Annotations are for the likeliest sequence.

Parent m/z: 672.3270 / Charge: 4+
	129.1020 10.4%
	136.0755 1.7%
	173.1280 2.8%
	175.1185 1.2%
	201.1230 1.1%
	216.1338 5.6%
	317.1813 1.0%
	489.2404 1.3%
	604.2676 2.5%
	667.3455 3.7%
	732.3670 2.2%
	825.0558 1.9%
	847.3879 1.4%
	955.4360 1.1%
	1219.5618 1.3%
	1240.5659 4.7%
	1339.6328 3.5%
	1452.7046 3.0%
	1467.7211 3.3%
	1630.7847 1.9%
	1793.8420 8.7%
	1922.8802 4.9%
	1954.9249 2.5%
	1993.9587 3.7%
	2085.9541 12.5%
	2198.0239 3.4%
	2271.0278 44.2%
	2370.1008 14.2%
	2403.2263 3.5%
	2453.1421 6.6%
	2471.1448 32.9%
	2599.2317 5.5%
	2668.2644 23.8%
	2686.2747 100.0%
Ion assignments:
- 136.08: Y immonium
- 173.13: internal-TV-CO
- 175.12: y1
- 201.12: internal-TV
- 216.13: b2
- 317.18: b3
- 489.24: y4
- 604.27: y5
- 732.37: y6
- 847.39: y7
- 1219.56: b10
- 1240.57: y10
- 1339.63: y11
- 1467.72: y12
- 1630.78: y13
- 1793.84: y14
- 1922.88: y15
- 1954.92: b16
- 2085.95: y16
- 2198.02: b18
- 2271.03: y18
- 2370.10: y19
- 2453.14: y20-H2O
- 2471.14: y20
- 2599.23: y21
- 2686.27: precursor
Likeliest peptide: SKTVGQYEYYKVYMVDKDQADR
Confidence: 99%
Modifications: none; Error: +1.6 ppm; Share of listed intensity explained: 84%; Protein's organism: Bos taurus; Precursor neutral mass: 2685.279 Da

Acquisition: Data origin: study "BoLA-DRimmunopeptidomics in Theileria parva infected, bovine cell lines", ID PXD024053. The sample material stems from Bos taurus. Enzyme field: none; sample not digested.